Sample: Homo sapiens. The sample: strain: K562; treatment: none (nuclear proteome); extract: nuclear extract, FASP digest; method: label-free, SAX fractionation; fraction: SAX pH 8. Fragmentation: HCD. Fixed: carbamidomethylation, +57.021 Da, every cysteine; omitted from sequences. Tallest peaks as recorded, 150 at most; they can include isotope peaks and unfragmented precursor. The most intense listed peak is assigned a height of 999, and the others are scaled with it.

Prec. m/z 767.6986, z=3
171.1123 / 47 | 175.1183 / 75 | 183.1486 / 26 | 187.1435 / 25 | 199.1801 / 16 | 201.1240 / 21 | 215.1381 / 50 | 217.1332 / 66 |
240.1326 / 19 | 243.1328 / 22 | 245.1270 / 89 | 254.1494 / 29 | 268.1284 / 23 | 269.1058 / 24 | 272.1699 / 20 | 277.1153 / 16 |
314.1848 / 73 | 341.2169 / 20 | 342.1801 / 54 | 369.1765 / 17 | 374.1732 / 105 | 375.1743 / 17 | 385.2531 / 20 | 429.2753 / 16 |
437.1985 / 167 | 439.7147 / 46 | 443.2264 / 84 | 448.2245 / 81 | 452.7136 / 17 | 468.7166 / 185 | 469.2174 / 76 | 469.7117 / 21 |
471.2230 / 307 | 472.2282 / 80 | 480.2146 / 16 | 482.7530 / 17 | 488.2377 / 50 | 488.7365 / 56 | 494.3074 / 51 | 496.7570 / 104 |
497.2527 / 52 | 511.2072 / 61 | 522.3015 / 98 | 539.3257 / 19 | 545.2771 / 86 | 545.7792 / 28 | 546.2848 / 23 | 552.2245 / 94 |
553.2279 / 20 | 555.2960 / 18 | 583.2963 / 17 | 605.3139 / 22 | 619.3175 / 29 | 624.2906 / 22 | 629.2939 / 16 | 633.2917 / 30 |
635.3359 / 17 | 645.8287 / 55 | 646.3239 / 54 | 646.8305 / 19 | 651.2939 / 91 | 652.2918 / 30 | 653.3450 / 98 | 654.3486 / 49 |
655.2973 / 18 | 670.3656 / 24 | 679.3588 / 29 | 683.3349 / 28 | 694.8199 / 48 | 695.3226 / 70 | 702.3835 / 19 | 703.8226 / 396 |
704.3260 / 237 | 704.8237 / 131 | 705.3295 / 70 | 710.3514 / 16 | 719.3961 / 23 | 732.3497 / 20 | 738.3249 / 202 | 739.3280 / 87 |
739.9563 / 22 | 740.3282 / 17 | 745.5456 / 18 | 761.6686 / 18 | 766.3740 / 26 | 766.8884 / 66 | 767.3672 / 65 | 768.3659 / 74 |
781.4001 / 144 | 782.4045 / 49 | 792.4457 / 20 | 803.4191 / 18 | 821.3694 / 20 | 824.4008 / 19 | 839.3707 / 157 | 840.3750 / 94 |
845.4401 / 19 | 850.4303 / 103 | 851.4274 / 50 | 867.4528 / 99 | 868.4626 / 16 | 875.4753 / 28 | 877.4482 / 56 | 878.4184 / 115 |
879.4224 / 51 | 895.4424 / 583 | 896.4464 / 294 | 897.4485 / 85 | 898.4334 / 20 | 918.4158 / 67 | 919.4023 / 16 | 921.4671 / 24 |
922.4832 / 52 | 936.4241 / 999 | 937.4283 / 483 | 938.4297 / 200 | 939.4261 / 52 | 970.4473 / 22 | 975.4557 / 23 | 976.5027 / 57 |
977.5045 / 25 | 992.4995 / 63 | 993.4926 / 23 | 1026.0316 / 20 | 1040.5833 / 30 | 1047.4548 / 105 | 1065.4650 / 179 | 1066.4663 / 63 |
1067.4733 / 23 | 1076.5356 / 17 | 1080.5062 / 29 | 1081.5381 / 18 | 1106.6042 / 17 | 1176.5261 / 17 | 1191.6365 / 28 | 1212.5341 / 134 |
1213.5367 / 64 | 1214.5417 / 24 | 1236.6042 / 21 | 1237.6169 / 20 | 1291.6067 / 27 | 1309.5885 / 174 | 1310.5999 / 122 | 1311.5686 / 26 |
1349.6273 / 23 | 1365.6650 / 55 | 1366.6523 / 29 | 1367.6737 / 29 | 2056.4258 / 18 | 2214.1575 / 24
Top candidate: ASLLHMQNPPFEPTSVDMMR
Probability correct: 0.99
Mods: none; Formula: C99H157N27O30S3; Monoisotopic mass: 2300.0752 Da; Precursor error: -0.5 ppm; Matched intensity: 77%; Backbone bonds with an ion: 14 of 19; Organism: Homo sapiens; Precursor neutral mass: 2300.074 Da
Annotation: 175.1183 (y1); 437.1985 (y3); 552.2245 (y4); 651.2939 (y5); 738.3249 (y6); 839.3707 (y7); 936.4241 (y8); 468.7166 (y8^2+); 1065.4650 (y9); 1212.5341 (y10); 1309.5885 (y11); 655.2973 (y11^2+); 703.8226 (y12^2+); 522.3015 (b5); 653.3450 (b6); 781.4001 (b7); 895.4424 (b8); 448.2245 (b8^2+); 992.4995 (b9); 545.2771 (b10^2+); 1236.6042 (b11); 1365.6650 (b12); 683.3349 (b12^2+); 821.3694 (y7-18); 918.4158 (y8-18); 919.4023 (y8-17); 1047.4548 (y9-18); 694.8199 (y12-18^2+); 254.1494 (b3-18); 635.3359 (b6-18); 878.4184 (b8-17); 439.7147 (b8-17^2+); 488.2377 (b9-17^2+); 494.3074 (a5); 867.4528 (a8); 201.1240 (internal-SL); 217.1332 (internal-PF-28); 245.1270 (internal-PF); 269.1058 (internal-HM); 277.1153 (internal-FE); 342.1801 (internal-PPF); 471.2230 (internal-PPFE); 511.2072 (internal-HMQN); 469.2174 (y8^2+ 13C); 472.2282 (internal-PPFE 13C); 488.7365 (b9-17^2+ 13C); 545.7792 (b10^2+ 13C); 546.2848 (b10^2+ 13C2); 553.2279 (y4 13C); 652.2918 (y5 13C); 654.3486 (b6 13C); 695.3226 (y12-18^2+ 13C); 704.3260 (y12^2+ 13C); 704.8237 (y12^2+ 13C2); 705.3295 (y12^2+ 13C3); 739.3280 (y6 13C); 740.3282 (y6 13C2); 782.4045 (b7 13C); 840.3750 (y7 13C); 868.4626 (a8 13C); 879.4224 (b8-17 13C); 896.4464 (b8 13C); 897.4485 (b8 13C2); 937.4283 (y8 13C); 938.4297 (y8 13C2); 939.4261 (y8 13C3); 1066.4663 (y9 13C); 1067.4733 (y9 13C2); 1213.5367 (y10 13C); 1214.5417 (y10 13C2); 1237.6169 (b11 13C); 1310.5999 (y11 13C)